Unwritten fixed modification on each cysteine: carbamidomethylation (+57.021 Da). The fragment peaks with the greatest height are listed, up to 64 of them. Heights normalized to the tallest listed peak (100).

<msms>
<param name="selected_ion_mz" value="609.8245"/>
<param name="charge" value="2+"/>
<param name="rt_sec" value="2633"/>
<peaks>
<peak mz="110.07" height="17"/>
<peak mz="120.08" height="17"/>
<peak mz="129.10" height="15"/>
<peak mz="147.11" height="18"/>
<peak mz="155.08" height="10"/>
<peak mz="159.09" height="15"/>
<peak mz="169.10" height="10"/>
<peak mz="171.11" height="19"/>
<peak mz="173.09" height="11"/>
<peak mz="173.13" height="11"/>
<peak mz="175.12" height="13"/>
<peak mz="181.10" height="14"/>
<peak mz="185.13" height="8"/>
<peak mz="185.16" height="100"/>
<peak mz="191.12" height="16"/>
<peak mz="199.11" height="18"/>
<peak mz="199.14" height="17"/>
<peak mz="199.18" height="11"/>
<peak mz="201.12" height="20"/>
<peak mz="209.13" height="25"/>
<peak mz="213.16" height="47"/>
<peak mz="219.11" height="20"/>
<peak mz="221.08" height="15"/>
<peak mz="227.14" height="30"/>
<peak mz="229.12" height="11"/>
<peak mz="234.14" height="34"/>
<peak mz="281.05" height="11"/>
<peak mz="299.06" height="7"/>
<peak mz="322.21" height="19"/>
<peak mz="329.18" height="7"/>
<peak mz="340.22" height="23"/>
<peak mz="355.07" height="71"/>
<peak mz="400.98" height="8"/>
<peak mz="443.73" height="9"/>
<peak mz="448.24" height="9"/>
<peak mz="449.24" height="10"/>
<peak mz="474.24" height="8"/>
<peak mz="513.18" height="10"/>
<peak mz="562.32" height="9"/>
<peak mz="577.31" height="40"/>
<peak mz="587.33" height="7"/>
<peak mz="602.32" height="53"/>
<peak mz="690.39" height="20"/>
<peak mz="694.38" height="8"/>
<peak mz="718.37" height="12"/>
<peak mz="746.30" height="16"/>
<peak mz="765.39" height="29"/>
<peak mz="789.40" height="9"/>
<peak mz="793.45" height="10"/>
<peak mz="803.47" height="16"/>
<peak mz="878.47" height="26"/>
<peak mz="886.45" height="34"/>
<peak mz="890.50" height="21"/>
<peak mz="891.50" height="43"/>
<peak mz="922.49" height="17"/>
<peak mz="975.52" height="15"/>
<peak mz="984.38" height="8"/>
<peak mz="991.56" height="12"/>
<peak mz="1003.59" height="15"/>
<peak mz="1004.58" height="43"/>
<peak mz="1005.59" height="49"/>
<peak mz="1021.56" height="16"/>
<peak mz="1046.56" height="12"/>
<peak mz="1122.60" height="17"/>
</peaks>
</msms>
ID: ATAGDLLPSAFR
Match probability: 0.90
Alternatives: -
Modified residues: none | Calculated mass: 1217.6404 Da | Precursor error: -4.9 ppm | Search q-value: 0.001 | From protein: Family with sequence similarity 83 member H (FAM83H, A0A3Q1M4P9) | Position in protein: 812-823 | Protein's organism: Bos taurus
Annotation:
120.08	F immonium
155.08	b2-H2O
173.09	b2
175.12	y1
577.31	y5
690.39	y6
803.47	y7
975.52	y9
1046.56	y10

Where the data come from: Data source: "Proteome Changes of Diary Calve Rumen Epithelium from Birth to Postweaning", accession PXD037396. The sample was prepared from Bos taurus. Recorded for this sample: strain: Holstein; material: rumen epithelium. The protein sample was treated with trypsin for digestion. Instrument and fragmentation method: Q Exactive HF, HCD.